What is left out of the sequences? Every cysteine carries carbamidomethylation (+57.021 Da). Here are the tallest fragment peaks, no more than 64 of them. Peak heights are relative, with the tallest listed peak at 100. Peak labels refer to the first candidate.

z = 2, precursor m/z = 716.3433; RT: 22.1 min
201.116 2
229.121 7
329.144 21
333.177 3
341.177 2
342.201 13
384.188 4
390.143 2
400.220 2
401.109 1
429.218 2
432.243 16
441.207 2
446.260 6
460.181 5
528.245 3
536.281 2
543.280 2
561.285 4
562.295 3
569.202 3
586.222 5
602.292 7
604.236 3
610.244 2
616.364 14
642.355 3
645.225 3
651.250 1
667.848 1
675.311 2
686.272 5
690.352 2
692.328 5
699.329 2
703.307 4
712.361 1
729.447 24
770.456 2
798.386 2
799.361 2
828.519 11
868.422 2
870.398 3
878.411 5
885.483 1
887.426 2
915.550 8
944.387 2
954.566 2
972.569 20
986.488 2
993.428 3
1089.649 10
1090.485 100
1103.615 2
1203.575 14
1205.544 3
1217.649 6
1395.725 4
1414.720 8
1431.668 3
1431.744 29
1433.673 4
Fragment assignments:
333.18 y3
446.26 y4
561.29 y5
692.33 y6
878.41 y7
993.43 y8
1090.49 y9
1203.58 y10
602.29 y10++
229.12 b2
342.20 b3
543.28 y5-H2O
675.31 y6-NH3
536.28 b5-H2O
Putative peptide: EVIPDWMDLGEK - high, 99%
Mods: none | Formula: C64H98N14O21S | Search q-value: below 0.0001 | Taxon: Akkermansia muciniphila | Residues whose order the peaks leave open: E1-V2, G10-K12
Apparently also in the isolation window: VDNMGSVIAIVEGK (2+, m/z 716.38): b3 329.14, y4 432.24, b6 604.24, y6 616.36, b7 703.31, y7 729.45, y8 828.52, b9 887.43, y9 915.55, y10 972.57, y11 1103.62, y12 1217.65

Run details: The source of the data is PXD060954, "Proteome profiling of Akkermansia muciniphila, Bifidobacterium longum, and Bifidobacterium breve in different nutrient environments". Derived from Akkermansia muciniphila ATCC BAA-835. Sample details: strain: ATCC BAA-835; treatment: monoculture; medium: BHI base medium; material: cell pellet; time: 24 h. Proteins were cut into peptides with trypsin. The peptides were measured on timsTOF Pro.